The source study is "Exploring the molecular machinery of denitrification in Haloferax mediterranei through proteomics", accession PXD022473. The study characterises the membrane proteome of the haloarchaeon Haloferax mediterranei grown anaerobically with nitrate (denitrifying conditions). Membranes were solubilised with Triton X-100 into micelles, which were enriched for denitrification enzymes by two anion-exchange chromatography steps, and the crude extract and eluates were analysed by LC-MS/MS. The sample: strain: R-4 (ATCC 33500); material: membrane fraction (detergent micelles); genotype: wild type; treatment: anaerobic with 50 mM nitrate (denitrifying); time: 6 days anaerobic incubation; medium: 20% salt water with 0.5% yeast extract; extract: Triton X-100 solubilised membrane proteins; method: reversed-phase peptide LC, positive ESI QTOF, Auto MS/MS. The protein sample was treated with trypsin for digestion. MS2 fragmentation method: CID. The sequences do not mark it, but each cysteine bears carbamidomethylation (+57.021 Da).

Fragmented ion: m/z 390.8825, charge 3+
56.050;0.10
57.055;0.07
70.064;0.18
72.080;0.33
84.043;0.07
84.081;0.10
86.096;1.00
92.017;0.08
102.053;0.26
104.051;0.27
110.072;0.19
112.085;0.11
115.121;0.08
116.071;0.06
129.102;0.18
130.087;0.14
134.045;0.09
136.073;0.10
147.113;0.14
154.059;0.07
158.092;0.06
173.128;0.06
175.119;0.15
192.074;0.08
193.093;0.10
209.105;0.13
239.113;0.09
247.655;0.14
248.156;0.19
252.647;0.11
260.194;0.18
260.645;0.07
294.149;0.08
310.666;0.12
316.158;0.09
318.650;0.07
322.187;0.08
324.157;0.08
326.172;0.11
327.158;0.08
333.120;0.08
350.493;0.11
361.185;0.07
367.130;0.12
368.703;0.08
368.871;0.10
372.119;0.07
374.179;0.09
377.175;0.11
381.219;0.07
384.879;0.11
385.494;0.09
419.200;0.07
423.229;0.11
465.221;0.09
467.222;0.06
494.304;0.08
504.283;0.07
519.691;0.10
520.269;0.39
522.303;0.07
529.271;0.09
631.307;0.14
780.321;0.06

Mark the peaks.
[(147.11, "y1 +K"), (260.19, "y2 +I"), (260.65, "y4^2 +ME"), (529.27, "y9^2"), (322.19, "b3 +LAH"), (423.23, "b4 +T"), (522.30, "b5 +V"), (326.17, "b6^2 +E"), (129.10, "y1-H2O"), (130.09, "y1-NH3"), (631.31, "y5-H2O"), (316.16, "y5-H2O^2"), (520.27, "y9-H2O^2"), (504.28, "b5-H2O"), (252.65, "b5-H2O^2"), (384.88, "parent-H2O^3"), (209.11, "AH internal"), (239.11, "HT internal"), (467.22, "HTVE internal"), (72.08, "imm(V)"), (84.08, "imm(K-NH3)"), (86.10, "imm(L/I)"), (104.05, "imm(M)"), (110.07, "imm(H)")]

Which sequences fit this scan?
{"LAHTVEMEIK": "strong"}

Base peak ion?
Ion imm(L/I) is the peak at m/z 86.096: the immonium ion of leucine or isoleucine.

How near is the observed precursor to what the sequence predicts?
Error +12.1 ppm vs. calculated m/z 390.8778.